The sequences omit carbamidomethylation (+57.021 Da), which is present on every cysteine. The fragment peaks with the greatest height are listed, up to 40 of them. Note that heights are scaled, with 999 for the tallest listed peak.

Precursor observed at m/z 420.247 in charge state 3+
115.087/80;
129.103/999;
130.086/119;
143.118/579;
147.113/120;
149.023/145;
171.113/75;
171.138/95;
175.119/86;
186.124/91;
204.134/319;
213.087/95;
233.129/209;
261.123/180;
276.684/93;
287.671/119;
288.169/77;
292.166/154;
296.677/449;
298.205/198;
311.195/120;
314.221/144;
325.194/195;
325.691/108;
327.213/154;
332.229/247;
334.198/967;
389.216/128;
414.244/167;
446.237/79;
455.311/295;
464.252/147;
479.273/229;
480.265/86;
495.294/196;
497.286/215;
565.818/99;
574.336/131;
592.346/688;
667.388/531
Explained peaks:
m/z 147.113: y1
m/z 204.134: y2
m/z 332.229: y3
m/z 495.294: y4
m/z 592.346: y5
m/z 296.677: y5++
m/z 171.113: b2
m/z 327.213: b3
m/z 455.311: b4
m/z 276.684: b5++
m/z 667.388: b6
m/z 334.198: b6++
m/z 464.252: b8++
m/z 129.103: y1-H2O
m/z 130.086: y1-NH3
m/z 186.124: y2-H2O
m/z 314.221: y3-H2O
m/z 325.194: b6-H2O++
m/z 143.118: a2
m/z 414.244: parent-H2O+++
m/z 213.087: PD internal
m/z 233.129: PY-CO internal
m/z 261.123: PY internal
m/z 292.166: YK internal
m/z 389.216: PYK internal
m/z 446.237: PYKG internal
m/z 497.286: RKPD internal
Interpretation: GLRKPDPYKGK
Certainty: 99%
Mods: none | Elemental formula: C57H95N17O15 | Calculated mass: 1257.7194 Da | Backbone bonds with an ion: 9 of 10 | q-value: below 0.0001 | Observed mass: 1257.719 Da | Residues whose order the peaks leave open: G1-L2

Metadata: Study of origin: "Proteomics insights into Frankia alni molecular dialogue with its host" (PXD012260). The sample originates from Frankia alni ACN14a. Sample details: strain: ACN14a. Proteins were digested with trypsin. Instrument for these spectra: Q Exactive.